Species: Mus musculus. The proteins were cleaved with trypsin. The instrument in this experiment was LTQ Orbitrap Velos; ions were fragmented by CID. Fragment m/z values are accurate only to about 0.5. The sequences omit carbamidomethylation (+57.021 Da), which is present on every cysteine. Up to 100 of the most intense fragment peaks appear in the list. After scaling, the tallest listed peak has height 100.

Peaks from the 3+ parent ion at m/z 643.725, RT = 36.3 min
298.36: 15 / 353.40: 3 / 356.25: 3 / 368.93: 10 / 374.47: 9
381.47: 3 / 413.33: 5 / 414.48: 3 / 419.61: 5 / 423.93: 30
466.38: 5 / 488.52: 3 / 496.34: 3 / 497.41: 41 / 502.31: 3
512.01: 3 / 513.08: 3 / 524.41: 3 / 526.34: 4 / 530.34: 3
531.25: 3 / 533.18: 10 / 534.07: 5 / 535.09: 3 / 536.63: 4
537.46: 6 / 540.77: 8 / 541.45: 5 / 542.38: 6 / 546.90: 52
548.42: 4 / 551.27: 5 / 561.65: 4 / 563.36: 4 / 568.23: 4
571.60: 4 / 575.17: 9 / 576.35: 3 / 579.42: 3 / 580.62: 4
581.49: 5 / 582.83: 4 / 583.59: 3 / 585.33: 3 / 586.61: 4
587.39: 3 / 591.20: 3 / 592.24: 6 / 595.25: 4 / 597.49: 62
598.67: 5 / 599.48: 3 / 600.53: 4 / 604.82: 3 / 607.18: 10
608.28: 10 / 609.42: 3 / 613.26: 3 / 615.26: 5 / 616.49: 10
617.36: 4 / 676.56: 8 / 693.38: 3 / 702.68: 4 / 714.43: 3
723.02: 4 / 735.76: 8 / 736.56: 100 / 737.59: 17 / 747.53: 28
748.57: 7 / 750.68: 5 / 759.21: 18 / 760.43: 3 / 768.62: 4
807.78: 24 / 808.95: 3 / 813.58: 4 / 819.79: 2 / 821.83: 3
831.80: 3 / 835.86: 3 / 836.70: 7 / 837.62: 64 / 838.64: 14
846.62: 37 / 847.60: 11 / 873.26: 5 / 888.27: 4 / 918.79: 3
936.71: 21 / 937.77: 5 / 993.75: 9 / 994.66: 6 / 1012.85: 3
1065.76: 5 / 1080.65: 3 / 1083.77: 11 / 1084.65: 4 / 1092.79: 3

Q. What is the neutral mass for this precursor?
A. By the relation M = (m/z − 1.00728) × 3, M is 1928.153 Da.

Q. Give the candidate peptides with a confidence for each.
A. HQALLLAVFVTPLIDLR(+10.01) (near certain, 99%)

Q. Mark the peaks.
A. 298.36 (y2), 368.93 (y6++), 374.47 (b7++), 413.33 (y3), 423.93 (b8++), 497.41 (b9++), 526.34 (y4), 546.90 (b10++), 563.36 (b5), 597.49 (b11++), 676.56 (b6), 736.56 (y6), 737.59 (y6 iso1), 747.53 (b7), 748.57 (b7 iso1), 759.21 (b14++), 807.78 (b15-H2O++), 837.62 (y7), 838.64 (y7 iso1), 846.62 (b8), 847.60 (b8 iso1), 936.71 (y8), 937.77 (y8 iso1), 993.75 (b9), 994.66 (b9 iso1), 1083.77 (y9), 1084.65 (y9 iso1), 1092.79 (b10)

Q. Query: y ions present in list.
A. y2, y3, y4, y6, y7, y8 and y9.

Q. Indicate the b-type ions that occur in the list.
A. b5, b6, b7, b8, b9, b10, b11 and b14.

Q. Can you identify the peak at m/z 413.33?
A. The ion y3 gives the peak at m/z 413.33; it corresponds to the last 3 residues (DLR), charge 1+.